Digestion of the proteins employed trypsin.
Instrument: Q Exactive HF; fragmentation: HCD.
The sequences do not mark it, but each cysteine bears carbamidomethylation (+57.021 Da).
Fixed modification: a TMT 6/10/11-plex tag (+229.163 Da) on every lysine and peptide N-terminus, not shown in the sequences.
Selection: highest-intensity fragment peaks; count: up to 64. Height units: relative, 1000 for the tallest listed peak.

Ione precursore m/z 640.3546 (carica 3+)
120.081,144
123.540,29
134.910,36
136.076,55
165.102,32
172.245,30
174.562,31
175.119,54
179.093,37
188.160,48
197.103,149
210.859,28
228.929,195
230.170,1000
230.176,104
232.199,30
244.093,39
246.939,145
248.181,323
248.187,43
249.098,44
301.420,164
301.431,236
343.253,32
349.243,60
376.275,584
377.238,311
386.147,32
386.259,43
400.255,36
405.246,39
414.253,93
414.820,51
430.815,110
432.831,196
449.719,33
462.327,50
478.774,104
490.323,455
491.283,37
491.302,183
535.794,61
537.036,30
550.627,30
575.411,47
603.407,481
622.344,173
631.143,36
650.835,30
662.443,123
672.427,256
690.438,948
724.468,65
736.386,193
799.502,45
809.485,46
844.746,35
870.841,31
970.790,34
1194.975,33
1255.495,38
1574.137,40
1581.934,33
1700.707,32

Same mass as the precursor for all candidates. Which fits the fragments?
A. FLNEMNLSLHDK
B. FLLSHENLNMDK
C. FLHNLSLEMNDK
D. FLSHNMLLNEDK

B fits best. The b and y ions that match come to 4 for A, 11 for B, 5 for C and 4 for D.

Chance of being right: 0.99
What each peak is:
y1	376.275
y2	491.302
y3	622.344
y4	736.386
b1	377.238
b2	490.323
b3	603.407
b4	690.438
b5^2	414.253
b6^2	478.774
b7^2	535.794
b4-H2O	672.427
b5-H2O	809.485
b5-H2O^2	405.246
a1	349.243
a2	462.327
a3	575.411
a4	662.443
internal EN	244.093
imm F	120.081
intact tag	230.170